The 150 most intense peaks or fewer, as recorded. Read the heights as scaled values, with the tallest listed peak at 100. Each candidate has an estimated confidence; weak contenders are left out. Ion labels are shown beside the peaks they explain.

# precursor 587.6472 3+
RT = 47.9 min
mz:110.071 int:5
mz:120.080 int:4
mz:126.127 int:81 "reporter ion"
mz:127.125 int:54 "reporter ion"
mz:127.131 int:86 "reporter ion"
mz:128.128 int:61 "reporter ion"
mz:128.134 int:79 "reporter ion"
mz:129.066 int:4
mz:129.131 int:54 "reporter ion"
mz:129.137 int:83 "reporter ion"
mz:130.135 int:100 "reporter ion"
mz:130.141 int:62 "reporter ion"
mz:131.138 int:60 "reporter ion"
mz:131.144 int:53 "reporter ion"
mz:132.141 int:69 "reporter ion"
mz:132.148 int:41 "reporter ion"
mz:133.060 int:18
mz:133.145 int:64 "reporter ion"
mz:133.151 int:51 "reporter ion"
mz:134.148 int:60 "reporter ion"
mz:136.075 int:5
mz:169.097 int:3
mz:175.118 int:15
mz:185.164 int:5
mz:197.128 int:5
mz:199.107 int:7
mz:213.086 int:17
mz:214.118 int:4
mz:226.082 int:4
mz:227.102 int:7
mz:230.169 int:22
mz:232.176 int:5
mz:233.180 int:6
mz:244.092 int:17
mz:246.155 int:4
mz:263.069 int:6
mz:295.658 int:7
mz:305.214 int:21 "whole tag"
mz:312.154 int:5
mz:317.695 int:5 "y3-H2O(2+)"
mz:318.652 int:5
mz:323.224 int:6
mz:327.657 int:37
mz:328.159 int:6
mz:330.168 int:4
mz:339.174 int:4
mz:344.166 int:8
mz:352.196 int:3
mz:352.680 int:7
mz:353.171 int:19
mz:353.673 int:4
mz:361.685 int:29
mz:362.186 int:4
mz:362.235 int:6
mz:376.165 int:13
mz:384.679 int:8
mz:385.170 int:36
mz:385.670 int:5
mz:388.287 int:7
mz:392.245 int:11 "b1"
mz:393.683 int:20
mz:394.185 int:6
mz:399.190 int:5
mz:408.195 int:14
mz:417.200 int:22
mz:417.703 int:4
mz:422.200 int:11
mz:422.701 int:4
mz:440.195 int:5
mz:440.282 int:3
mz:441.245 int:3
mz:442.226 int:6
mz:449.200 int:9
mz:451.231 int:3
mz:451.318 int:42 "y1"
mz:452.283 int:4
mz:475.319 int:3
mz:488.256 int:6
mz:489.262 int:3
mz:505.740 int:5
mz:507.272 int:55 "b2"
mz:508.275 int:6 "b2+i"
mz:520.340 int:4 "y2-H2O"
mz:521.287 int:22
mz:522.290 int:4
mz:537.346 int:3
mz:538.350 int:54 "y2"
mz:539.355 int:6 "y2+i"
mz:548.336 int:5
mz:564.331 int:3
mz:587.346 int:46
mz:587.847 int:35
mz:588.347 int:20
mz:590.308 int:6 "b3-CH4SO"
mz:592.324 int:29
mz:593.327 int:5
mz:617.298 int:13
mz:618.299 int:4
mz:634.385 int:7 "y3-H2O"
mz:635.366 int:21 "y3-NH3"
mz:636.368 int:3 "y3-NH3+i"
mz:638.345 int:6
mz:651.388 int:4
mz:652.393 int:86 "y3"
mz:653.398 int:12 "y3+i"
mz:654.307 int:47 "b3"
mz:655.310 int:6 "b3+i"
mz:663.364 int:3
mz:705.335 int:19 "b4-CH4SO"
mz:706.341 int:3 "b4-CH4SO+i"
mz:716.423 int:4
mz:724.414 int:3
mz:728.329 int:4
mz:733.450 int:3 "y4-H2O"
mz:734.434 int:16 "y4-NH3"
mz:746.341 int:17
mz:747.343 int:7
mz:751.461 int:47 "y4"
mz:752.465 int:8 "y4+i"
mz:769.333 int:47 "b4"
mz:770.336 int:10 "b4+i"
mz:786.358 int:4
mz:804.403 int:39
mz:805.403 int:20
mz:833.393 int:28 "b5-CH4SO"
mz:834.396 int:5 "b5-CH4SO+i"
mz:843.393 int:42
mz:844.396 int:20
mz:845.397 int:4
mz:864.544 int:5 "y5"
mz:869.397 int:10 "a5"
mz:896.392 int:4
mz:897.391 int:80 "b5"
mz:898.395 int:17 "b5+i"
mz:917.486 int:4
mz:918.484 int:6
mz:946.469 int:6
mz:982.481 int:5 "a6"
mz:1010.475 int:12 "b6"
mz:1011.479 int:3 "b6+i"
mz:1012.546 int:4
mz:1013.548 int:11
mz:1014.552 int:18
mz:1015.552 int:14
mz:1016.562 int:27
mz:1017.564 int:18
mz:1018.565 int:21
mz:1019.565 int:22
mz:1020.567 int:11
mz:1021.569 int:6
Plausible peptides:
* (tmtpro)-SDM(ox)DQIVNSK(tmtpro) (0.99)
PTMs: a TMTpro tag on the N-terminus, oxidation on M3 and a TMTpro tag on K10 | Theoretical neutral mass: 1759.9271 Da | Error: -4.2 ppm | Bond coverage: 9 of 9 | Protein's organism: Homo sapiens | Measured neutral mass: 1759.920 Da

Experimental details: Biological source: Homo sapiens. Peptides were produced with trypsin as the protease. MS2 spectra: HCD, acquired on Orbitrap Exploris 480.